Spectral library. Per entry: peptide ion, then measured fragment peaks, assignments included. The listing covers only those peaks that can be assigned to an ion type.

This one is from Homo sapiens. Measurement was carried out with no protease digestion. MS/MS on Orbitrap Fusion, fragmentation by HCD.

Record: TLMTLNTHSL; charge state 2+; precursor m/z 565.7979
86.0963 19 "Imm-L/I"
104.0527 10 "Imm-M"
110.0711 16 "Imm-H"
187.1441 100 "a2"
205.1006 3 "int(MT-CO)"
215.0849 3 "int(MT-H2O)"
215.1390 46 "b2"
225.0983 4 "int(HS)"
233.0955 3 "int(MT)"
239.1138 5 "int(TH)"
328.1693 3 "b3-H2O"
338.1825 5 "y3-H2O"
346.1796 6 "b3"
356.1929 10 "y3"
447.2275 4 "b4"
449.7261 2 "y8-H2O 2+"
457.2403 6 "y4"
458.7317 12 "y8 2+"
542.3019 2 "b5-H2O"
553.2736 3 "y5-H2O"
556.7925 18 "precursor-H2O 2+"
560.3119 2 "b5"
571.2839 12 "y5"
684.3677 14 "y6"
767.4054 3 "y7-H2O"
785.4152 31 "y7"
898.4474 7 "y8-H2O"
916.4553 61 "y8"
P(correct): 0.99